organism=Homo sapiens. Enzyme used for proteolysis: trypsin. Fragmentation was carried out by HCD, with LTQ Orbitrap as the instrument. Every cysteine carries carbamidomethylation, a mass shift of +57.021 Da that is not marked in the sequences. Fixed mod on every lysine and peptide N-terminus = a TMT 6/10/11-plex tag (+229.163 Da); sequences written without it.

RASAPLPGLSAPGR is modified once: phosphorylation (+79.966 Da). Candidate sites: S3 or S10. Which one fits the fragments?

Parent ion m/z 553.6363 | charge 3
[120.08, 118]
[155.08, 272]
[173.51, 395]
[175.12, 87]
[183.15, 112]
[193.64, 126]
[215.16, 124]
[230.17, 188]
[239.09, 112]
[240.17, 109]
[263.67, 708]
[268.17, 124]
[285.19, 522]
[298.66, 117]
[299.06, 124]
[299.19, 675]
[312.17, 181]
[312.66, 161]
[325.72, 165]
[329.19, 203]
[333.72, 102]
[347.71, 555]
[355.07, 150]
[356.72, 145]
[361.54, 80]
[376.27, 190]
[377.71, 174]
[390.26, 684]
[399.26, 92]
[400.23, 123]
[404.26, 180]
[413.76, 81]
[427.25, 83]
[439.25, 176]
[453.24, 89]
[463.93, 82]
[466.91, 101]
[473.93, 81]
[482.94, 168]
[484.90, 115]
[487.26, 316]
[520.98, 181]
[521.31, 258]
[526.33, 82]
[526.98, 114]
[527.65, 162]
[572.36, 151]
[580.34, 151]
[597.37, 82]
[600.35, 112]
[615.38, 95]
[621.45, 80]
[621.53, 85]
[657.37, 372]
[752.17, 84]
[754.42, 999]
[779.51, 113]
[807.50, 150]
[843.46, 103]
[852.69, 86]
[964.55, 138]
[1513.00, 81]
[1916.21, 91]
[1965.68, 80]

The modification is assigned to S3: RAS(ph)APLPGLSAPGR. Modification at S3 explains y8++ at 377.71, y5 at 487.26 and y8 at 754.42; modification at S10 does not.

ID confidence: 99%
Identified fragments: PG internal (155.08), y1 (175.12), b1++ (193.64), intact tag (230.17), b3-H3PO4++ (263.67), LPG internal (268.17), b4-H3PO4++ (299.19), y3-NH3 (312.17), b3++ (312.66), y3 (329.19), b5-H3PO4++ (347.71), y8++ (377.71), y4 (400.23), b6-H3PO4++ (404.26), b6++ (453.24), y5 (487.26), p-H3PO4+++ (520.98), p-H3PO4+++ 13C (521.31), b3-H3PO4 (526.33), b4-H3PO4 (597.37), y6 (600.35), y7 (657.37), y8 (754.42), b6-H3PO4 (807.50), y10 (964.55)